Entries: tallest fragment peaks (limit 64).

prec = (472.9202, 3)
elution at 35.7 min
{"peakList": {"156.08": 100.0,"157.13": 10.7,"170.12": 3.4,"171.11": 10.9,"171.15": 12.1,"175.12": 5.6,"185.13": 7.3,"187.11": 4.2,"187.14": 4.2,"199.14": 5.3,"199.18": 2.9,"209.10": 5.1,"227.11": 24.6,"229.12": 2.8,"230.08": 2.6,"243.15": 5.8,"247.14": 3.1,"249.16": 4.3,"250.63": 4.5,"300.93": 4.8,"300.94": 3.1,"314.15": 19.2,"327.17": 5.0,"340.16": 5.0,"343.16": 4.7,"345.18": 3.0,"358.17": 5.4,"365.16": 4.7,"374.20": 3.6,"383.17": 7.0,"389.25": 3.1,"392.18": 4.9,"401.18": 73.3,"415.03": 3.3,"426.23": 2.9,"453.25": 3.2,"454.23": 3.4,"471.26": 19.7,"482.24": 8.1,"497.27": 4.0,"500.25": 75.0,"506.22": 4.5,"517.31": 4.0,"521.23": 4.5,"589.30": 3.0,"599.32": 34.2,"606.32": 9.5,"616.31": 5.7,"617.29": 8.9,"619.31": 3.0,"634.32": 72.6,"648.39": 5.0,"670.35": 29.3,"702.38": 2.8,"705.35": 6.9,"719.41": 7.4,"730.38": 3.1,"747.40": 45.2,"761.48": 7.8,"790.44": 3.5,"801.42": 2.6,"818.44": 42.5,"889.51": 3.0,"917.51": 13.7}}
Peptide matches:
#1 KNDIYIAVVSSAH: 99%
Cleavages seen: 11 of 12 | Measured neutral mass: 1415.739 Da
Assigned peaks:
  156.08 y1
  227.11 y2
  314.15 y3
  401.18 y4
  500.25 y5
  250.63 y5 2+
  599.32 y6
  670.35 y7
  243.15 b2
  358.17 b3
  471.26 b4
  634.32 b5
  747.40 b6
  374.20 b6 2+
  818.44 b7
  917.51 b8
  209.10 y2-H2O
  383.17 y4-H2O
  482.24 y5-H2O
  340.16 b3-H2O
  453.25 b4-H2O
  616.31 b5-H2O
  617.29 b5-NH3
  730.38 b6-NH3
  801.42 b7-NH3
  606.32 a5
  719.41 a6
  790.44 a7
  889.51 a8
  157.13 IA-CO internal
  171.11 AV internal
  171.15 VV-CO internal
  185.13 IA internal
  187.11 VS internal
  199.14 VV internal
  229.12 DI internal
  230.08 ND internal
  343.16 NDI internal
  345.18 VSSA internal
  392.18 DIY internal
  506.22 NDIY internal

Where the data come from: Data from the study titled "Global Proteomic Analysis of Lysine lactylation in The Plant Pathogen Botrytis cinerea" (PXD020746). Sample conditions: organism: Botrytis cinerea; strain: B05.10; material: mycelium; genotype: wild type; medium: YEPD; extract: anti-lactyllysine enriched tryptic peptides. For digestion, trypsin was used. Spectra were recorded on Q Exactive HF using HCD fragmentation.